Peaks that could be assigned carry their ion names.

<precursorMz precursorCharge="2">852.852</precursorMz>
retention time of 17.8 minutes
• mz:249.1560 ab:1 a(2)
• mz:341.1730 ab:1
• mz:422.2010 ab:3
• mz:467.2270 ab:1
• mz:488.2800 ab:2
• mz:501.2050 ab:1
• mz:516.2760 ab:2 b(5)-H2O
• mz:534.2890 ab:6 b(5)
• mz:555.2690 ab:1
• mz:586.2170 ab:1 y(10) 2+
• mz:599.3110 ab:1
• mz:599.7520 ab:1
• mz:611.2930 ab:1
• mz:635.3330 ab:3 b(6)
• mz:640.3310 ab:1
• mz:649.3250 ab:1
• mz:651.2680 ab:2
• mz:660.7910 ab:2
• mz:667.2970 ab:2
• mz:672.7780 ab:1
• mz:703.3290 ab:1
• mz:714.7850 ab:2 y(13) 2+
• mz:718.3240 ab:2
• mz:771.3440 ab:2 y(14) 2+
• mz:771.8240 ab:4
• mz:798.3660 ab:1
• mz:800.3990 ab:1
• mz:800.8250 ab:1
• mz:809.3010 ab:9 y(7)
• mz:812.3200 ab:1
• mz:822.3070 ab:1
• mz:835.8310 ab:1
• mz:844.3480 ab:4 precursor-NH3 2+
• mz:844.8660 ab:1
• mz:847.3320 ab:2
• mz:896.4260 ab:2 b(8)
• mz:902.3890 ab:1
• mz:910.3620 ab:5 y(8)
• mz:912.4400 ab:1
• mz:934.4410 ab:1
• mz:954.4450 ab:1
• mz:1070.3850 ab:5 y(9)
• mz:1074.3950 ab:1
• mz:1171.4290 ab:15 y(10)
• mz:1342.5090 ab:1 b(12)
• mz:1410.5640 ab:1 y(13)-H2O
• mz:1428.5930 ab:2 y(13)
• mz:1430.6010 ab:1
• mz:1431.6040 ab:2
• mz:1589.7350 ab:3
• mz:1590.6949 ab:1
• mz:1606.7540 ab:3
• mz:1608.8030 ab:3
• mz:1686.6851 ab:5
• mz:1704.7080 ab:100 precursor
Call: YLSGLTC(+57.02)TGDNC(+57.02)SEK
How sure: 90%
Also possible: none in contention
Mods: carbamidomethylation on C7 and carbamidomethylation on C12; Elemental formula: C68H109N19O28S2; Calculated monoisotopic mass: 1703.7131 Da; Bond coverage: 7 of 14; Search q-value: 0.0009; Protein: S-formylglutathione hydrolase (PDIGIT_LOCUS8975, A0A9W4XWE6); Observed mass: 1703.689 Da; Residues whose order the peaks leave open: S3-L5, G9-C12, S13-K15

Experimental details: The sample was prepared from Periconia digitata. Conditions of this sample: strain: Y3 (CNCM I-4278); material: mycelium. Proteolysis: trypsin. Spectrometer: timsTOF Pro.